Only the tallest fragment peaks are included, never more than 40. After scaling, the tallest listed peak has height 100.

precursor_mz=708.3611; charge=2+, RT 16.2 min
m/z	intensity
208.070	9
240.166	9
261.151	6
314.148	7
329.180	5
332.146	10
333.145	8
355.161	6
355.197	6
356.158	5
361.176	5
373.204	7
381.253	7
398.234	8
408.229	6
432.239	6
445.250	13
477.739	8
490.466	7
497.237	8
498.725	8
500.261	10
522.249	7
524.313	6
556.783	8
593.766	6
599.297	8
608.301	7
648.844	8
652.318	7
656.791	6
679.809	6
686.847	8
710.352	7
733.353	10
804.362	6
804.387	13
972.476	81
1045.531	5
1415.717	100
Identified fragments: 361.176 y3 +ADR, 733.353 y6 +DEK, 804.387 y7 +A, 972.476 y9 +PA, 608.301 y12++ +TAA, 373.204 b4, 477.739 y9-H2O++, 599.297 y12-H2O++, 355.197 b4-H2O, 1415.717 parent, 329.180 internal-EKA, 355.161 internal-PAAD
Interpretation: LSTAAPAADEKADR
Confidence in the match: 0.90
Elemental formula: C58H98N18O23 | Explained intensity: 55% | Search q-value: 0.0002 | From protein: Acyl esterase protein (CCNA_00989, A0A0H3C6W3) | Residues: 435-448 | Neutral mass: 1414.708 Da

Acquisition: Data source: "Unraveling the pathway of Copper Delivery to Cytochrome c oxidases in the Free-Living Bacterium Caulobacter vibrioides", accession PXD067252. Source organism: Caulobacter vibrioides NA1000. Recorded for this sample: strain: NA1000; material: whole cells. Enzyme used for proteolysis: trypsin. Analysis was carried out on timsTOF Pro.